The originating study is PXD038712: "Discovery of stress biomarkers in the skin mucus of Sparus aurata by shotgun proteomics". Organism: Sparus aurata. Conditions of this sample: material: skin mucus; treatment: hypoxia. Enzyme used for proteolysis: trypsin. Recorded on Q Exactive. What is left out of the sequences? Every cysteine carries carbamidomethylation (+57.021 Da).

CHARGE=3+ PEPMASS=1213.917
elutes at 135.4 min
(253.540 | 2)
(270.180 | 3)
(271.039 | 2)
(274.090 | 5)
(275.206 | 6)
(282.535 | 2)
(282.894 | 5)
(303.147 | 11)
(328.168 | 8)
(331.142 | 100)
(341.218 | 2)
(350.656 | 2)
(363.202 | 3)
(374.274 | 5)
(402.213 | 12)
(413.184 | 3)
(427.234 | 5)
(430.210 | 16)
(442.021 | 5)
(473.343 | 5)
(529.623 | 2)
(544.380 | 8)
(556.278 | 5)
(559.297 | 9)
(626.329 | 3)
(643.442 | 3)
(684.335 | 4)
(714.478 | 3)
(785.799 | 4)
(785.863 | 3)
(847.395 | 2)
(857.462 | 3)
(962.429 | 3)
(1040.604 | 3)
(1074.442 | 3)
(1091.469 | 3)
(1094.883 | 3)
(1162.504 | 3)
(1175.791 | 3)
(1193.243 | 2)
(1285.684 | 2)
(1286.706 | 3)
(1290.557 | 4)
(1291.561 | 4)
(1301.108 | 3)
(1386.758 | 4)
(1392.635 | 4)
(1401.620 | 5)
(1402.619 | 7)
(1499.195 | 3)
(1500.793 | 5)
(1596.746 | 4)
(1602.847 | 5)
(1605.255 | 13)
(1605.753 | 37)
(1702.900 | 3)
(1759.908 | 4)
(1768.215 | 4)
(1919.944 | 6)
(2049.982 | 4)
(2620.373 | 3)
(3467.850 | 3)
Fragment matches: 275.206: y2 +KK | 374.274: y3 +V | 473.343: y4 +V | 544.380: y5 +A | 643.442: y6 +V | 714.478: y7 +A | 1040.604: y9 +YY | 1386.758: y13 | 1500.793: y15 +GG | 1702.900: y17 +TT | 1759.908: y18 +G | 1919.944: y19 +C | 1605.255: y30++ | 331.142: b3 +CGL | 430.210: b4 +V | 626.329: b6 +PV | 1596.746: y30-NH3++ | 303.147: a3 | 402.213: a4 | 270.180: internal-GLV | 328.168: internal-PVM | 341.218: internal-AVAV | 427.234: internal-VPVM | 556.278: internal-PVMVE | 684.335: internal-PVMVEQ | 1605.753: y30++ 13C
Shortlist:
1) CGLVPVMVEQYDEAQCGTTGGTASSYYAVAVVKK as its M+1 isotope | 80%
2) CGLVPVMVEQ[+0.9840]YDEAQCGTTGGTASSYYAVAVVKK | 5%
A deamidated peptide is hard to tell from a heavier isotope of the unmodified one.